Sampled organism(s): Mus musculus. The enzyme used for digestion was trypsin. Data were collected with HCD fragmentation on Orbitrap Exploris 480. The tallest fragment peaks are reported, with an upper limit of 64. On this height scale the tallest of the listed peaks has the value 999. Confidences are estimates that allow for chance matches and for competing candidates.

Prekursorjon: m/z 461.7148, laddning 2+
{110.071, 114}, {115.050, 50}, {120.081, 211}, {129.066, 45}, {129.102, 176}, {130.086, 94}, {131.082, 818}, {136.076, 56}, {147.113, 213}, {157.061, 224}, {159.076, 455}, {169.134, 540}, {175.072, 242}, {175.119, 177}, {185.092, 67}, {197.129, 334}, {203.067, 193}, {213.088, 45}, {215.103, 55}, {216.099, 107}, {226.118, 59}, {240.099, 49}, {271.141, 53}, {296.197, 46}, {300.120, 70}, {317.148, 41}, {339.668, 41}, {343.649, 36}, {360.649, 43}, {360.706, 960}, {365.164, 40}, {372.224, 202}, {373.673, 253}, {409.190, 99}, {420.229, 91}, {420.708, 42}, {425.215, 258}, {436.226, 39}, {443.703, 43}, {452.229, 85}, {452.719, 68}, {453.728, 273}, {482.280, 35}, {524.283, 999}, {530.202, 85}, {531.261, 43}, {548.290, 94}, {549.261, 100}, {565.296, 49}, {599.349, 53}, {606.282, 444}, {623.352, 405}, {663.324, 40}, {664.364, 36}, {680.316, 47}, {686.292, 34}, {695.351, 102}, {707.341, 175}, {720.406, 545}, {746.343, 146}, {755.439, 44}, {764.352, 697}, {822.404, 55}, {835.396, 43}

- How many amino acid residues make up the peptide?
  9 residues in total.

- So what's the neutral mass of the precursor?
  921.415 Da [(m/z − 1.00728) × 2].

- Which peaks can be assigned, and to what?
  175.119 is y(1) +R; 549.261 is y(4) +GMW; 606.282 is y(5) +G; 707.341 is y(6) +T; 764.352 is y(7) +G; 835.396 is y(8) +A; 159.076 is b(2) +SA; 216.099 is b(3) +G; 317.148 is b(4) +T; 746.343 is y(7)-H2O; 373.673 is y(7)-H2O^2; 409.190 is y(8)-H2O^2; 131.082 is a(2)

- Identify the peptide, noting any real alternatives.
  SAGTGGMWR
ID confidence: 99%

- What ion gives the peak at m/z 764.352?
  At m/z 764.352: y(7), corresponding to the last 7 residues (GTGGMWR), charge 1+.

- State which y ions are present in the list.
  y1, y4, y5, y6, y7 and y8.